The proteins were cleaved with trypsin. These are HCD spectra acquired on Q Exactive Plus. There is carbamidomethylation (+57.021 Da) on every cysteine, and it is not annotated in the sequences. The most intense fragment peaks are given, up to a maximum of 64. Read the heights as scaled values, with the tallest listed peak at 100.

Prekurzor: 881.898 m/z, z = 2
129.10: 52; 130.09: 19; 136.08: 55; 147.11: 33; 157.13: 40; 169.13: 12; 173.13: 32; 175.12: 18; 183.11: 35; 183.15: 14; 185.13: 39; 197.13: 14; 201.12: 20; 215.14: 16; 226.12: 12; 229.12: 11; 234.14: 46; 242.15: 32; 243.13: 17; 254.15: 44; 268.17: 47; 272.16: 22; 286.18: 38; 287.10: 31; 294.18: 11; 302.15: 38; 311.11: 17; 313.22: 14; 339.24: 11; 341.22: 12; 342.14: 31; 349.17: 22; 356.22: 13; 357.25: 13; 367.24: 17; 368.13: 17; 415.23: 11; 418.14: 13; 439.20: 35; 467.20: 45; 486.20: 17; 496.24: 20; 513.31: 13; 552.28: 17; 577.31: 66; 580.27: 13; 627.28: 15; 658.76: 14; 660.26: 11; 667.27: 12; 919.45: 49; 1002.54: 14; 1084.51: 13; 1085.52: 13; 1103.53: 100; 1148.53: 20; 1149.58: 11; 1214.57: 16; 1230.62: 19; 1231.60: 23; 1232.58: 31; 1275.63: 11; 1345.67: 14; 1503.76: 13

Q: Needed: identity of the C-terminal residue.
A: K (lysine).

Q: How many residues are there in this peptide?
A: 15 residues.

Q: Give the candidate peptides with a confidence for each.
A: GDNMLEPSPNMPWFK (0.99)

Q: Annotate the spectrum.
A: [(129.10, "y1-H2O"), (130.09, "y1-NH3"), (147.11, "y1"), (287.10, "b3"), (294.18, "y2"), (418.14, "b4"), (577.31, "y4"), (660.26, "b6"), (919.45, "y7"), (1085.52, "y9-H2O"), (1103.53, "y9"), (1214.57, "y10-H2O"), (1232.58, "y10"), (1345.67, "y11")]

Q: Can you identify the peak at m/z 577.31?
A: The identity of the m/z 577.31 peak is y4: the last 4 residues (PWFK), charge 1+.

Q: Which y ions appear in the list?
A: y1, y2, y4, y7, y9, y10 and y11.